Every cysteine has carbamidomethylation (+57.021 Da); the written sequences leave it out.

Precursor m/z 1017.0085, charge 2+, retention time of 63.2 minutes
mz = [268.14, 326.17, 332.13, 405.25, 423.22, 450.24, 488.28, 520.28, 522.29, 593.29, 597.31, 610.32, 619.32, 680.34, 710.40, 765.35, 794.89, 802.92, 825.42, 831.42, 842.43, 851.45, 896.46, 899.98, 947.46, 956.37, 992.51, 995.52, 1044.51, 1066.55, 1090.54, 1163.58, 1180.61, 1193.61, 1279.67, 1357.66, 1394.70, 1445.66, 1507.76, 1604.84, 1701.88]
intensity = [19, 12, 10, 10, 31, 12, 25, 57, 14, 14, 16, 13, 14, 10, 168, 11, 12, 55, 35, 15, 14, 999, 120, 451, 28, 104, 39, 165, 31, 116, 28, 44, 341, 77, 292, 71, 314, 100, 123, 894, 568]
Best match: M[Oxidation]SPPPLDVNAVADLFFQR, 99%
Elemental formula: C92H141N23O27S
Calculated mass: 2032.0088 Da
Bond coverage: 14 of 17
From protein: Clathrin heavy chain (PPAR00522_LOCUS12783, A0A7S0V4E8)
Residues: 545-562
Fragment matches: 450.24 -> y3 +FQR, 597.31 -> y4 +F, 710.40 -> y5 +L, 825.42 -> y6 +D, 896.46 -> y7 +A, 995.52 -> y8 +V, 1066.55 -> y9 +A, 1180.61 -> y10 +N, 1279.67 -> y11 +V, 1394.70 -> y12 +D, 1507.76 -> y13 +L, 1604.84 -> y14 +P, 802.92 -> y14(2+), 1701.88 -> y15 +P, 851.45 -> y15(2+), 899.98 -> y16(2+) +P, 332.13 -> b3 +M[Oxidation]SP, 1163.58 -> y10-17, 842.43 -> y15-18(2+), 326.17 -> internal-PLD, 423.22 -> internal-PPLD, 520.28 -> internal-PPPLD, 522.29 -> internal-PPLDV, 610.32 -> internal-PLDVNA

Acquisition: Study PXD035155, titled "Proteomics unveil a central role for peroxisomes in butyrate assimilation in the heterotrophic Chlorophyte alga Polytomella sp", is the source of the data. The sample was obtained from Polytomella sp. SAG 198.80. Conditions of this sample: strain: SAG 198.80; material: cells; medium: HBP medium with butyrate (1 gC/L); time: exponential growth phase. The digestion used trypsin. The mass spectrometer was Q Exactive HF.